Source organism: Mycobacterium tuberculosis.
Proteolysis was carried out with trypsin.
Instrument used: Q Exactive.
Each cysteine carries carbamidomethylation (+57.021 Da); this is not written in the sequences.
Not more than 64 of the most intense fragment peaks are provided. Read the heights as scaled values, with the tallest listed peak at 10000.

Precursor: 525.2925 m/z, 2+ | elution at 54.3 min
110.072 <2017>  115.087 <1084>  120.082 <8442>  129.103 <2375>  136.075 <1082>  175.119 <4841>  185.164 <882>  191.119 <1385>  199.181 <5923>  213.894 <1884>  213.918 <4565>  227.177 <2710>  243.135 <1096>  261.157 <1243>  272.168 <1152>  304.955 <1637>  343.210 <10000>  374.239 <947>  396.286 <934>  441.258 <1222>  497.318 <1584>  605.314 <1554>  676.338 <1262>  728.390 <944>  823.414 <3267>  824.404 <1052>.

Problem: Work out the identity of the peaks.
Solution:
immonium F: 120.082
y1: 175.119
a2: 199.181
b2: 227.177
y3: 343.210
b3: 374.239
y5: 605.314
y6: 676.338
y7: 823.414

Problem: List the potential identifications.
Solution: ILFAFDPAR
Confidence: almost certain, 99%
Also possible: none

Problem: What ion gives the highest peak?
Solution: m/z 343.210 = y3; the last 3 residues (PAR), charge 1+.

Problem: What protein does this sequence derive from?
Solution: Putative toxin HigB2 (higB2, O53468), residues 144 to 152 (other genes whose proteins hold it: 1).

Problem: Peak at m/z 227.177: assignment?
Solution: The ion observed at m/z 227.177 is b2. It represents the first 2 residues (IL), charge 1+.